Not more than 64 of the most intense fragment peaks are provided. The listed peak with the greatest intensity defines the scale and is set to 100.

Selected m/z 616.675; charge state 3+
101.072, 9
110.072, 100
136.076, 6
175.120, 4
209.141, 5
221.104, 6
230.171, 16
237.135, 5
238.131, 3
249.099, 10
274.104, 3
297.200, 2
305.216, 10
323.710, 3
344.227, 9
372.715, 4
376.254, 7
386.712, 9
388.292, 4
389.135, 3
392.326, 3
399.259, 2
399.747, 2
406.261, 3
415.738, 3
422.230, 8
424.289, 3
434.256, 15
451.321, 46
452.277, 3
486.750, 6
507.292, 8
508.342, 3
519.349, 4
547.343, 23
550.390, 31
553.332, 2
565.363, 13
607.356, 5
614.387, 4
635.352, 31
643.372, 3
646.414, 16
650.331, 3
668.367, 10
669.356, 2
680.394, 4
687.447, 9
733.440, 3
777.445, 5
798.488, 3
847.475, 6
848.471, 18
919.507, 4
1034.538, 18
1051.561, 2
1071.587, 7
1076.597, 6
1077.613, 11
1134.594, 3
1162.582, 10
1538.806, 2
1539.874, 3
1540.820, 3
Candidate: [TMTpro]-AMQHAEVYYK[TMTpro]
Conf.: 0.99
Chemical formula: C72[13C]14H132N16[15N]4O22S
Explained intensity: 44%
From protein: Protein PBDC1 (Pbdc1, Q9D0B6)
Residues: 43-52
Taxon: Mus musculus
Residues whose order the peaks leave open: none
Fragment matches:
| m/z | ion |
|---|---|
| 110.072 | imm. H |
| 451.321 | y1 |
| 635.352 | b3 |
| 305.216 | intact tag |
| 386.712 | b4++ |
| 101.072 | imm. Q |
| 422.230 | b5++ |
| 507.292 | b2 |
| 376.254 | b1 |
| 1076.597 | y6 |
| 136.076 | imm. Y |
| 486.750 | b6++ |
| 777.445 | y3 |
| 607.356 | a3 |
| 614.387 | y2 |

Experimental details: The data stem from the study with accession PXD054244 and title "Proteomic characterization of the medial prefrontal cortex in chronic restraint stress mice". The analysed material came from Mus musculus. Experimental condition: material: medial prefrontal cortex. Protein cleavage by trypsin. These spectra were measured on Orbitrap Fusion Lumos.